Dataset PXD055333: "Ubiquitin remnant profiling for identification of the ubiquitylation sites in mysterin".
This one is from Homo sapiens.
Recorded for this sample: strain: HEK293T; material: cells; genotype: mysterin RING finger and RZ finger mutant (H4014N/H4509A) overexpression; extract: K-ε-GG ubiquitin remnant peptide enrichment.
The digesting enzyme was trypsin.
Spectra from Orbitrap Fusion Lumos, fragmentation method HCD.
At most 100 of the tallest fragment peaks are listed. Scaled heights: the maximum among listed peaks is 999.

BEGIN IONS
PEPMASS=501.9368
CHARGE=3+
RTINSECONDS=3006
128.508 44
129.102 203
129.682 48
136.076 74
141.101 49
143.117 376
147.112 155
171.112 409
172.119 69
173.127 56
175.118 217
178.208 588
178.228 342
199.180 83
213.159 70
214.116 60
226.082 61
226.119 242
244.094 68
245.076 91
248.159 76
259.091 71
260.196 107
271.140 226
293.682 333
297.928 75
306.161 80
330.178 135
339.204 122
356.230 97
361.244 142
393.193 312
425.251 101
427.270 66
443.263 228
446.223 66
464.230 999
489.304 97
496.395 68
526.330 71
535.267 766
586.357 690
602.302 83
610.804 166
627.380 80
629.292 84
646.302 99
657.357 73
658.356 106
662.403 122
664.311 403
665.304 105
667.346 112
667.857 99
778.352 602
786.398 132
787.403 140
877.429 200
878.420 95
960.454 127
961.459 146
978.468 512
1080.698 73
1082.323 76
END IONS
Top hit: VAIK[GG]TVNEAASMR
Assignment confidence: 0.99
Elemental formula: C62H110N20O21S
Matched intensity: 55%
Neutral mass: 1502.789 Da
Labelled peaks:
464.230	y4
535.267	y5
778.352	y7
978.468	y9
171.112	b2
664.311	y6
143.117	a2
393.193	y3
443.263	internal-K[GG]TV
175.118	y1
877.429	y8
610.804	y10^2
961.459	y9-NH3
960.454	y9-H2O
667.346	y11^2
658.356	y11-H2O^2
425.251	internal-K[GG]TV-H2O
646.302	y6-H2O
356.230	internal-IK[GG]
602.302	y10-NH3^2
627.380	b5
306.161	y2
526.330	b4
244.094	internal-NE
427.270	internal-AIK[GG]
446.223	y4-H2O
226.082	internal-NE-H2O